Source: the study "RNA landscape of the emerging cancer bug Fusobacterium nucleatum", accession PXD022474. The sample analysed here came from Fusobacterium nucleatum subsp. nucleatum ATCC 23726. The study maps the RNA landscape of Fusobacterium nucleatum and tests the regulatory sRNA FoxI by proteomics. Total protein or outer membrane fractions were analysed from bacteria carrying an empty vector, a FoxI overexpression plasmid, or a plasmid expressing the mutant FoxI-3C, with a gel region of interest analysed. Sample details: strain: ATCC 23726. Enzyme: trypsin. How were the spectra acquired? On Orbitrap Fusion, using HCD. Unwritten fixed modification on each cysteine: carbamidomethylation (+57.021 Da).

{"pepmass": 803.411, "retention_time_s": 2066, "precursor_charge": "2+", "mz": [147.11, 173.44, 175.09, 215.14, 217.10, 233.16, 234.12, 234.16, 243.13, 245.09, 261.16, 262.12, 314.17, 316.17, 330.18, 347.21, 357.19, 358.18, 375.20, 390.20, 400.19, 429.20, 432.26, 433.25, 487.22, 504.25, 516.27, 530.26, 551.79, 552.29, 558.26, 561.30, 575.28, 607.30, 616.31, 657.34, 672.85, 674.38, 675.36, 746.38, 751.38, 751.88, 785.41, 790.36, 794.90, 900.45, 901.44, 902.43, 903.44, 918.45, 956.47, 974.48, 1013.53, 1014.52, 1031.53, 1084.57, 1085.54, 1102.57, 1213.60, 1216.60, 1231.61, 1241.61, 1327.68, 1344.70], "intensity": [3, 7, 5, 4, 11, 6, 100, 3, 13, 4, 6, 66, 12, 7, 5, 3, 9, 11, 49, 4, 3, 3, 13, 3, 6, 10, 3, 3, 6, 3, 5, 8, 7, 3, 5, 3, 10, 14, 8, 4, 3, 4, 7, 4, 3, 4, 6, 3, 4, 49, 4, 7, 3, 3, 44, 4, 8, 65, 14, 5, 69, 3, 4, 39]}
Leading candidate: NFLEALDELEREK
Chance of being right: 99%
Chemical formula: C70H112N18O25
Calculated mass: 1604.8046 Da
Matched intensity: 88%
Bonds covered: 10 of 12
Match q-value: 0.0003
Protein: Transcription termination/antitermination protein NusA (nusA, D5RDJ3)
Ion assignments:
147.11 → y(1)
432.26 → y(3)
561.30 → y(4)
674.38 → y(5)
918.45 → y(7)
1031.53 → y(8)
516.27 → y(8)++
1102.57 → y(9)
551.79 → y(9)++
1231.61 → y(10)
616.31 → y(10)++
1344.70 → y(11)
672.85 → y(11)++
746.38 → y(12)++
262.12 → b(2)
375.20 → b(3)
504.25 → b(4)
575.28 → b(5)
785.41 → y(6)-H2O
900.45 → y(7)-H2O
901.44 → y(7)-NH3
1013.53 → y(8)-H2O
1014.52 → y(8)-NH3
1084.57 → y(9)-H2O
1085.54 → y(9)-NH3
1213.60 → y(10)-H2O
607.30 → y(10)-H2O++
1327.68 → y(11)-NH3
245.09 → b(2)-NH3
357.19 → b(3)-H2O
358.18 → b(3)-NH3
487.22 → b(4)-NH3
558.26 → b(5)-NH3
234.12 → a(2)
347.21 → a(3)
794.90 → prec-NH3++
215.14 → int. LE-CO
233.16 → int. FL-CO
243.13 → int. LE
261.16 → int. FL
314.17 → int. LEA
390.20 → int. FLE